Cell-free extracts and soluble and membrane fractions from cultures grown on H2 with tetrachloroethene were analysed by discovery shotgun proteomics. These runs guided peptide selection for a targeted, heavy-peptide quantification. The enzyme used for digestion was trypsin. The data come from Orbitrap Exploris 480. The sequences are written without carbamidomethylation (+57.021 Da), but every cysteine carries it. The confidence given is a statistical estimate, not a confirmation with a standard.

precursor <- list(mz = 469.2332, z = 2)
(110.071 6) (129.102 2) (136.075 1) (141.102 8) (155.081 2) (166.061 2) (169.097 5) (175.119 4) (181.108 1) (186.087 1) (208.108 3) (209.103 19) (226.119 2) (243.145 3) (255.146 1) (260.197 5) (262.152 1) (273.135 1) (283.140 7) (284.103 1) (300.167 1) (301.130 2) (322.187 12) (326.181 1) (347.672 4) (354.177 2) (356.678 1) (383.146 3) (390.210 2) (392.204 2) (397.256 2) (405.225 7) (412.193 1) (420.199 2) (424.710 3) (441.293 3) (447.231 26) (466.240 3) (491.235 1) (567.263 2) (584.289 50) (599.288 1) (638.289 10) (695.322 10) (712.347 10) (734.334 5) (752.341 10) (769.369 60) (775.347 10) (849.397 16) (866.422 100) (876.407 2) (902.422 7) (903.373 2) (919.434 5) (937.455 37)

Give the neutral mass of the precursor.
936.452 Da = 2 × (m/z − 1.00728).

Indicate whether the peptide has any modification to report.
Nope.

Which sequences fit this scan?
APGQHGQSR, 99%

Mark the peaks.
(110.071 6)[imm. H] (129.102 2)[unknown] (136.075 1)[unknown] (141.102 8)[a(2)] (155.081 2)[int PG] (166.061 2)[unknown] (169.097 5)[b(2)] (175.119 4)[y(1)] (181.108 1)[unknown] (186.087 1)[int GQ] (208.108 3)[b(3)-H2O] (209.103 19)[unknown] (226.119 2)[b(3)] (243.145 3)[unknown] (255.146 1)[unknown] (260.197 5)[unknown] (262.152 1)[y(2)] (273.135 1)[unknown] (283.140 7)[int PGQ] (284.103 1)[unknown] (300.167 1)[unknown] (301.130 2)[unknown] (322.187 12)[unknown] (326.181 1)[a(4)] (347.672 4)[y(6)-H2O^2+] (354.177 2)[b(4)] (356.678 1)[y(6)^2+] (383.146 3)[unknown] (390.210 2)[y(3)] (392.204 2)[unknown] (397.256 2)[unknown] (405.225 7)[unknown] (412.193 1)[unknown] (420.199 2)[int PGQH] (424.710 3)[y(8)-H2O^2+] (441.293 3)[unknown] (447.231 26)[y(4)] (466.240 3)[unknown] (491.235 1)[b(5)] (567.263 2)[y(5)-NH3] (584.289 50)[y(5)] (599.288 1)[unknown] (638.289 10)[unknown] (695.322 10)[y(6)-NH3] (712.347 10)[y(6)] (734.334 5)[unknown] (752.341 10)[y(7)-NH3] (769.369 60)[y(7)] (775.347 10)[unknown] (849.397 16)[y(8)-NH3] (866.422 100)[y(8)] (876.407 2)[unknown] (902.422 7)[unknown] (903.373 2)[unknown] (919.434 5)[unknown] (937.455 37)[precursor]

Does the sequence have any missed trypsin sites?
Missed cleavages: none.

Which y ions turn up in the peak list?
y1, y2, y3, y4, y5, y6, y7 and y8.

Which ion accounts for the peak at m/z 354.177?
The signal at m/z 354.177 is annotated b(4): the first 4 residues (APGQ), charge 1+.

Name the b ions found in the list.
b2, b3, b4 and b5.